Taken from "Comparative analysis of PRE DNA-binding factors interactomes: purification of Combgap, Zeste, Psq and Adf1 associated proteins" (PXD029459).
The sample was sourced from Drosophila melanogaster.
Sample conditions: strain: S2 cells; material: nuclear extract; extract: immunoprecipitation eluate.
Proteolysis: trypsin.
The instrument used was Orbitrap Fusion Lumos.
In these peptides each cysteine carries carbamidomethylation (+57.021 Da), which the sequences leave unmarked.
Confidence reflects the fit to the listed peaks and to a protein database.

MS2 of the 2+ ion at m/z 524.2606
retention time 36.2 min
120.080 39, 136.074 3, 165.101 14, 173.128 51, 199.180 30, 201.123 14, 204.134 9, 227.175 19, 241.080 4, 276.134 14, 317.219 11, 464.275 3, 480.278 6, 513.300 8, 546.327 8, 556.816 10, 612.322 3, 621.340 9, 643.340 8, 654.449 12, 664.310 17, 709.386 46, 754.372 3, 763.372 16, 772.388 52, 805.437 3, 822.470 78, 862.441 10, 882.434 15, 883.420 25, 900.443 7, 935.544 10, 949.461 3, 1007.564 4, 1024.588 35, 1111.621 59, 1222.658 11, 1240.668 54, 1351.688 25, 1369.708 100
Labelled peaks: 204.134: y(2) +GK | 317.219: y(3) +L | 480.278: y(4) +Y | 643.340: y(5) +Y | 772.388: y(6) +E | 900.443: y(7) +Q | 276.134: b(2) +FQ | 754.372: y(6)-18 | 882.434: y(7)-18 | 883.420: y(7)-17 | 120.080: imm. F | 136.074: imm. Y
Peptide matches:
* FQEYYLGK: 99%
PTMs: none
Precursor error: -0.6 ppm
Intensity explained: 23%
Precursor neutral mass: 1046.507 Da
Stretches of unproven order: G7-K8
Likely interfering peptide: SLEESPSADLLRPR, 3+, precursor 523.95. Ions: 201.123: b(2) | 1024.588: y(9) | 1111.621: y(10) | 1240.668: y(11) | 1369.708: y(12)